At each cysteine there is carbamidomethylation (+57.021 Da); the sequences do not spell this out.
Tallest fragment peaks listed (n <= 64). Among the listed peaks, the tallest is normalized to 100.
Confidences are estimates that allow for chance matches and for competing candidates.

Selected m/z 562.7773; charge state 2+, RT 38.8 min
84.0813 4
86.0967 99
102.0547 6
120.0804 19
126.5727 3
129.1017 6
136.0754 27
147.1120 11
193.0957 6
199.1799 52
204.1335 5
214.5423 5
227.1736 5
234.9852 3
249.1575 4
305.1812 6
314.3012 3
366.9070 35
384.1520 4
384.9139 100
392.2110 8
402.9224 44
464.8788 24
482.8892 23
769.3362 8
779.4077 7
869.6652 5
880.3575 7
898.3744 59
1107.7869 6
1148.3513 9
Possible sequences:
- LIEDDFSTGK, near certain
Chemical formula: C49H77N11O19
Monoisotopic mass: 1123.5397 Da
Error: +0.3 ppm
Bonds covered: 6 of 9
Species: Paramecium tetraurelia
Peak identities: 84.08: K-17 immonium | 86.10: L/I immonium | 102.05: E immonium | 120.08: F immonium | 129.10: y1-18 | 147.11: y1 | 199.18: a2 | 204.13: y2 | 227.17: b2 | 305.18: y3 | 392.21: y4 | 769.34: y7 | 880.36: y8-18 | 898.37: y8

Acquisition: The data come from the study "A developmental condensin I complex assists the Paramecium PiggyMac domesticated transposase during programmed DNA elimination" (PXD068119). The specimen is from Paramecium tetraurelia. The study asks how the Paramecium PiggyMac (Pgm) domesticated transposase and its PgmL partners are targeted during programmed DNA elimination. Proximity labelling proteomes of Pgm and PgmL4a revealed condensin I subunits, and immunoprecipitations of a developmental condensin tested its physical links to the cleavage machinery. Digest: trypsin. For these measurements the instrument was timsTOF Pro 2.